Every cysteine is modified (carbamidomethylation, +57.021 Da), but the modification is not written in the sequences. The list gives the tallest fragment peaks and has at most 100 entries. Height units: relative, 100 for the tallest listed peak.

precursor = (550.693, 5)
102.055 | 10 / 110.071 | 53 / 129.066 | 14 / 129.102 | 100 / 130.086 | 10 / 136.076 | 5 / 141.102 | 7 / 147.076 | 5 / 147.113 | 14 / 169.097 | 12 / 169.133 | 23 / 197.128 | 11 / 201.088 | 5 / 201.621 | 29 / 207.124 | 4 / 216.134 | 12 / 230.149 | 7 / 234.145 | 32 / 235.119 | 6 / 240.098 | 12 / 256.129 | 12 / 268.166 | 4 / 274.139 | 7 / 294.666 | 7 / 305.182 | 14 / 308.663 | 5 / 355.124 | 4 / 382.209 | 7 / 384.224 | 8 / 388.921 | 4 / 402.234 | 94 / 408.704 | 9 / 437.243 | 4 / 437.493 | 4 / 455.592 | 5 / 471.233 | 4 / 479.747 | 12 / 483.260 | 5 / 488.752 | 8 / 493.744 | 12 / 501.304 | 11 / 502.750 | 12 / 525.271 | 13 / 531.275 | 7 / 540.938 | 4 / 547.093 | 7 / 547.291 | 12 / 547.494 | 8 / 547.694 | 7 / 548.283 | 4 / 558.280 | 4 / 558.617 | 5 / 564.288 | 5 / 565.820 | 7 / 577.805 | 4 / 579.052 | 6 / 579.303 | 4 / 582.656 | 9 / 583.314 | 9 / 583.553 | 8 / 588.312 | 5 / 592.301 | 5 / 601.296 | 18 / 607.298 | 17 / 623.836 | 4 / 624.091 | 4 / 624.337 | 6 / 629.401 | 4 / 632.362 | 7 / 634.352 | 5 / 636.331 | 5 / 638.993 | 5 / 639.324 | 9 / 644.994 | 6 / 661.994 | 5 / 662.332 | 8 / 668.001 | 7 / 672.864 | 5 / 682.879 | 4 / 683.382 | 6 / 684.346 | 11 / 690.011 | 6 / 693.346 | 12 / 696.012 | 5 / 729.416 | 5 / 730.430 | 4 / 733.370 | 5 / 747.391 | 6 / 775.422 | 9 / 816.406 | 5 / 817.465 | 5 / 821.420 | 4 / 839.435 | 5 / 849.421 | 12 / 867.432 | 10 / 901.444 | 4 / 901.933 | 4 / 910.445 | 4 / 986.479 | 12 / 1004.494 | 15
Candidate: EQDQRPLHPVANPHAEISTKVPASK
Reliability: 0.99
Alternative assignments: none close
Modified residues: none
Explained intensity: 73%
Bond coverage: 16 of 24
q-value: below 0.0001
From protein: Cell growth-regulating nucleolar protein (LYAR, Q9NX58)
Location: 149-173
Organism: Homo sapiens
Precursor neutral mass: 2748.429 Da
Peak labels: {"102.055": "a_1", "110.071": "H immonium", "129.102": "y_1-H2O", "130.086": "y_1-NH3", "141.102": "int. PA-CO", "147.113": "y_1", "169.097": "int. PA", "169.133": "int. PV-CO", "197.128": "int. PV", "201.088": "int. AE", "201.621": "y_4(2+)", "207.124": "int. HP-CO", "216.134": "y_2-H2O", "230.149": "int. TK", "234.145": "y_2", "235.119": "int. HP", "240.098": "b_2-H2O", "256.129": "int. PAS", "268.166": "int. PVA", "305.182": "y_3", "355.124": "b_3-H2O", "382.209": "int. PVAN", "384.224": "y_4-H2O", "402.234": "y_4", "455.592": "y_13(3+)", "493.744": "b_8-H2O(2+)", "501.304": "y_5", "502.750": "b_8(2+)", "547.093": "precursor-H2O(5+)", "547.291": "precursor-NH3(5+)", "547.494": "precursor-NH3(5+) iso1", "547.694": "precursor-NH3(5+) iso2", "548.283": "int. PHAEI", "564.288": "b_15(3+)", "565.820": "y_11(2+)", "582.656": "y_17(3+)", "592.301": "b_10-NH3(2+)", "607.298": "b_16(3+)", "629.401": "y_6", "634.352": "y_12(2+)", "636.331": "b_11(2+)", "644.994": "b_17(3+)", "682.879": "y_13(2+)", "683.382": "y_13(2+) iso1", "684.346": "b_12-H2O(2+)", "693.346": "b_12(2+)", "733.370": "b_13-NH3(2+)", "775.422": "y_15(2+)", "839.435": "b_23(3+)", "849.421": "b_7-H2O", "867.432": "b_7", "901.444": "b_16-H2O(2+)", "901.933": "b_16-NH3(2+)", "910.445": "b_16(2+)", "986.479": "b_8-H2O", "1004.494": "b_8"}

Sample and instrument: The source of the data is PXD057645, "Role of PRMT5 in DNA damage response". Source organism: Homo sapiens. Proteins were digested with trypsin. The mass spectrometer used was Orbitrap Exploris 240, with HCD as the fragmentation method.